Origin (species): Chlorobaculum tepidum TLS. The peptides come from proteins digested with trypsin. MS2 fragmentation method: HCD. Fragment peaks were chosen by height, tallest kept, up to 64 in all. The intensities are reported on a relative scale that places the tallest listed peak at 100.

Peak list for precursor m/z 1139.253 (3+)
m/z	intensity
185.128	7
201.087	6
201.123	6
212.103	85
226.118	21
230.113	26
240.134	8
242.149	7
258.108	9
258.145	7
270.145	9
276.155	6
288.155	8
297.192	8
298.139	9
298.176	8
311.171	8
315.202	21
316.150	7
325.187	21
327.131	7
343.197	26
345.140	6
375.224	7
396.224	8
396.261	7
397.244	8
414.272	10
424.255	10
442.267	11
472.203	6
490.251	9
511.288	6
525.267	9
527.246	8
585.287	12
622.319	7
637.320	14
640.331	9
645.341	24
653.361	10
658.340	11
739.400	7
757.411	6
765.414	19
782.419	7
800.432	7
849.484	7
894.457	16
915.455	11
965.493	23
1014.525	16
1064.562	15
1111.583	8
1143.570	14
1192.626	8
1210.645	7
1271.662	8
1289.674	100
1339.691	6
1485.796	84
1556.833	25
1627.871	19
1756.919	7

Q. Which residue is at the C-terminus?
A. Lysine (K).

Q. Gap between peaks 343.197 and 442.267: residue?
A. The separation is 99.070, consistent with valine (V) at residue mass 99.068.

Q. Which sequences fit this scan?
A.
#1 GTALVDTVSSLLQESSAEAAPVPQVAEKFDVEK: confident, 99%

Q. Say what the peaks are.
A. 185.128 [AL internal], 201.087 [AE internal], 201.123 [TV internal], 212.103 [b(3)-H2O], 226.118 [PQ internal], 230.113 [b(3)], 240.134 [AAP internal], 242.149 [LQ internal], 258.108 [QE internal], 258.145 [y(2)-H2O], 270.145 [TVS-H2O internal], 276.155 [y(2)], 288.155 [TVS internal], 298.139 [VDT-H2O internal], 315.202 [a(4)], 316.150 [VDT internal], 325.187 [b(4)-H2O], 327.131 [QES-H2O internal], 343.197 [b(4)], 345.140 [QES internal], 375.224 [y(3)], 396.224 [PQVA internal], 414.272 [a(5)], 424.255 [b(5)-H2O], 442.267 [b(5)], 490.251 [y(4)], 525.267 [PQVAE internal], 637.320 [y(5)], 640.331 [b(7)-H2O], 645.341 [y(11)(2+)], 653.361 [PQVAEK internal], 658.340 [b(7)], 739.400 [b(8)-H2O], 757.411 [b(8)], 765.414 [y(6)], 894.457 [y(7)], 965.493 [y(8)], 1064.562 [y(9)], 1192.626 [y(10)], 1271.662 [y(11)-H2O], 1289.674 [y(11)], 1485.796 [y(13)], 1556.833 [y(14)], 1627.871 [y(15)], 1756.919 [y(16)]

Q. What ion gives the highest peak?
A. m/z 1289.674 = y(11); the last 11 residues (PQVAEKFDVEK), charge 1+.